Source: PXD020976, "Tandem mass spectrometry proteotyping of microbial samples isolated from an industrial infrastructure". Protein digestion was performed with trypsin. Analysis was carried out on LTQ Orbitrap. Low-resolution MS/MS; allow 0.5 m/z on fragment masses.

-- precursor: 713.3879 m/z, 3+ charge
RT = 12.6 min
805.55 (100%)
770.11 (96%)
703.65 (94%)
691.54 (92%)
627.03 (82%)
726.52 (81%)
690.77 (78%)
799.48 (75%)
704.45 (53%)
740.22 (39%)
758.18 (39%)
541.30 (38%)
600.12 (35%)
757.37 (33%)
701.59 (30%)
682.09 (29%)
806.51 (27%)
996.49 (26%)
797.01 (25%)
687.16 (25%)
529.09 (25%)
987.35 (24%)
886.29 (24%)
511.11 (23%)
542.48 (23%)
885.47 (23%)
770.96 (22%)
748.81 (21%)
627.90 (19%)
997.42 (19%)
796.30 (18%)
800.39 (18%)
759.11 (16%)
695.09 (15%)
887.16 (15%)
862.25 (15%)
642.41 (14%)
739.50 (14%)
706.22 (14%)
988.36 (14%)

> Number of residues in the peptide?
Length: 22 residues.

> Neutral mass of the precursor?
2137.142 Da, which is the difference m/z − 1.00728 multiplied by 3.

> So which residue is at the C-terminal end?
It is lysine (K).

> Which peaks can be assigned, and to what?
y(5): 541.30
y(7) +DT: 757.37
y(13)^2+: 690.77
y(14)^2+ +A: 726.52
y(15)^2+ +S: 770.11
y(16)^2+ +A: 805.55
y(17)^2+ +L: 862.25
b(6): 529.09
b(7) +A: 600.12
b(8) +S: 687.16
b(9) +A: 758.18
b(10) +K: 886.29
b(15)^2+: 691.54
b(16)^2+ +D: 748.81
b(17)^2+ +T: 799.48
b(21)^2+: 996.49
b(6)-H2O: 511.11
b(21)-H2O^2+: 987.35
b(14)^2+ or y(12)^2+: 627.03
b(9) M+1: 759.11
b(10) M+1: 887.16

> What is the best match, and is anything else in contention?
SAVASLASAKPAAQQDTPPTVK
Reliability: 99%

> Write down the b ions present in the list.
b6, b7, b8, b9, b10, b15, b16, b17 and b21.

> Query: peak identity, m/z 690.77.
mz=690.77; ion=y(13)^2+; description=the last 13 residues (KPAAQQDTPPTVK), charge 2+